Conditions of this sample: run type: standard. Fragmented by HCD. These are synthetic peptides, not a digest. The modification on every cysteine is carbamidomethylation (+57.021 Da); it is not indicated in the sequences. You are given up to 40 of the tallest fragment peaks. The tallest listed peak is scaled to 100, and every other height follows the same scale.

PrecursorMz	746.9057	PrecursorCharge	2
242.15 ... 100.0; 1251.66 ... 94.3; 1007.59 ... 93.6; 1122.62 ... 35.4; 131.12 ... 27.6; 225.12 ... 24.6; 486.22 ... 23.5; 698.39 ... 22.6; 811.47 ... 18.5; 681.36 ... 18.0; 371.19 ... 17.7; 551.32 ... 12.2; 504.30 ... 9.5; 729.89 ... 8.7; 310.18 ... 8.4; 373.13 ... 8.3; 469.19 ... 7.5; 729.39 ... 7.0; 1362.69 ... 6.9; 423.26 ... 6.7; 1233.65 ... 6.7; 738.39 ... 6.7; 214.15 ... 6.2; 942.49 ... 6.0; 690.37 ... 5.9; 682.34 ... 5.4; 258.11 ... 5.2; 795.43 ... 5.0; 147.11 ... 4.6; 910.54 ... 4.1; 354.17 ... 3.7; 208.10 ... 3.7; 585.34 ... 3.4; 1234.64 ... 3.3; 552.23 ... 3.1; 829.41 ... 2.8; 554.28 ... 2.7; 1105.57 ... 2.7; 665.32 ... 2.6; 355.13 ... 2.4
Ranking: {"LQEDPVLFQLYK": "99%"}
Mods: none | Calculated monoisotopic mass: 1491.7973 Da | Error: -0.3 ppm | Matched intensity: 91% | Bonds covered: 11 of 11 | Precursor neutral mass: 1491.797 Da | Residues the ladder does not order: none
Assigned peaks: {"242.15": "b2", "1251.66": "y10", "1007.59": "y8", "1122.62": "y9", "225.12": "b2-NH3", "486.22": "b4", "698.39": "y5", "811.47": "y6", "681.36": "y5-NH3", "371.19": "b3", "551.32": "y4", "504.30": "y8 2+", "310.18": "y2", "373.13": "int(QED)", "469.19": "b4-NH3", "1362.69": "y11-NH3", "423.26": "y3", "1233.65": "y10-H2O", "738.39": "precursor-NH3 2+", "214.15": "a2", "942.49": "b8", "690.37": "y11 2+", "682.34": "b6", "258.11": "int(QE)", "795.43": "b7", "147.11": "y1", "910.54": "y7", "354.17": "b3-NH3", "585.34": "int(PVLFQ)", "1234.64": "y10-NH3", "665.32": "b6-NH3", "355.13": "int(QED-H2O)"}